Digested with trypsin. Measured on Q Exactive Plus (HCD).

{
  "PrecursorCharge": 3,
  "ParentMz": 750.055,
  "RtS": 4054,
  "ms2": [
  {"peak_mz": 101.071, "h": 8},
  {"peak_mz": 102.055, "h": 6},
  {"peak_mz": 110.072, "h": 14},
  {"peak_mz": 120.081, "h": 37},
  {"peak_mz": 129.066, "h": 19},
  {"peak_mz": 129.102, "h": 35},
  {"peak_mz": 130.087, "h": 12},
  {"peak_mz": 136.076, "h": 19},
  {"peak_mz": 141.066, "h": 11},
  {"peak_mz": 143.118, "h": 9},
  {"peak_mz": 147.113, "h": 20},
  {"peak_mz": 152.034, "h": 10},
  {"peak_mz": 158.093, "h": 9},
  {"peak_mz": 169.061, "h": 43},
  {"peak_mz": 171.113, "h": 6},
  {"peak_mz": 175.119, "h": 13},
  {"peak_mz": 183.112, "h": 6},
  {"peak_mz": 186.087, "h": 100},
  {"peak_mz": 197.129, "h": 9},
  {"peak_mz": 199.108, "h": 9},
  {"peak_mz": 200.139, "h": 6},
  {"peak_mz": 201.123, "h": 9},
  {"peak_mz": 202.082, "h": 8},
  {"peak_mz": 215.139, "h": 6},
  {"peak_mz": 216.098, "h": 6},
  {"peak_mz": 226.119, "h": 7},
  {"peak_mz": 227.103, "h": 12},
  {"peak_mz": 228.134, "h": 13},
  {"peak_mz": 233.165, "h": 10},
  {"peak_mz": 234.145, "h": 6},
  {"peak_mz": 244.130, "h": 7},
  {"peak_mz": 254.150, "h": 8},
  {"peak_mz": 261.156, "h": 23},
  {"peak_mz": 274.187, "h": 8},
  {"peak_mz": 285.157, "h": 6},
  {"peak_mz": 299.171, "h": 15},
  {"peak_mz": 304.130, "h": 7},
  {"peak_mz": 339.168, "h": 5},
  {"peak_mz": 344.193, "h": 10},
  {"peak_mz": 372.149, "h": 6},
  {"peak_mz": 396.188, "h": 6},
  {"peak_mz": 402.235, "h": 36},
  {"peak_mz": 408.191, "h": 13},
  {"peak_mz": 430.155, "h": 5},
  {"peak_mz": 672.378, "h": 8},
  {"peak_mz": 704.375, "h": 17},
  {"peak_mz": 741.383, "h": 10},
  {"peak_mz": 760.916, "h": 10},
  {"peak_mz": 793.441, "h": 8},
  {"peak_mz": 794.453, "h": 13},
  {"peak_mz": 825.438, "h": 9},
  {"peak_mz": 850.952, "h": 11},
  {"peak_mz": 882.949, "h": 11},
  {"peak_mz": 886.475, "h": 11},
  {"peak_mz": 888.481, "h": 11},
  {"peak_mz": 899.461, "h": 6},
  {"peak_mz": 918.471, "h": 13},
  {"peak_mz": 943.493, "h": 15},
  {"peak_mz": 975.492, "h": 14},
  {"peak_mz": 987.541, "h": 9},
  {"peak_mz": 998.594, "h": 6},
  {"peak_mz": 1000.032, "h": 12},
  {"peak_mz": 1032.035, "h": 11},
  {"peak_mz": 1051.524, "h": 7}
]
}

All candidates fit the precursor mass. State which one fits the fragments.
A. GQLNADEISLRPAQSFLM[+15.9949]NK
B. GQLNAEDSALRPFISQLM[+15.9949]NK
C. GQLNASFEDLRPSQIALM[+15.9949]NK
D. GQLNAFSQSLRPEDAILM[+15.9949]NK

The answer is A. Matched ions (b and y): 13 for A, 11 for B, 10 for C and 10 for D.

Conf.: near certain
Ion assignments:
- immonium Q, 101.071
- immonium E, 102.055
- immonium F, 120.081
- y1-H2O, 129.102
- y1-NH3, 130.087
- y1, 147.113
- a2, 158.093
- b2-NH3, 169.061
- int. IS-H2O, 183.112
- b2, 186.087
- int. LN-CO, 200.139
- int. IS, 201.123
- int. QS, 216.098
- int. LN, 228.134
- y2-NH3, 244.130
- y2, 261.156
- b3, 299.171
- y3-CH4SO, 344.193
- b4-NH3, 396.188
- y3, 408.191
- int. NADE, 430.155
- y12-CH4SO²⁺, 672.378
- y12²⁺, 704.375
- y13²⁺, 760.916
- y14-CH4SO²⁺, 793.441
- y14²⁺, 825.438
- y15-CH4SO²⁺, 850.952
- y15²⁺, 882.949
- y16-CH4SO²⁺, 886.475
- y16²⁺, 918.471
- y17-CH4SO²⁺, 943.493
- y17²⁺, 975.492
- y18-CH4SO²⁺, 1000.032
- y18²⁺, 1032.035
- y9, 1051.524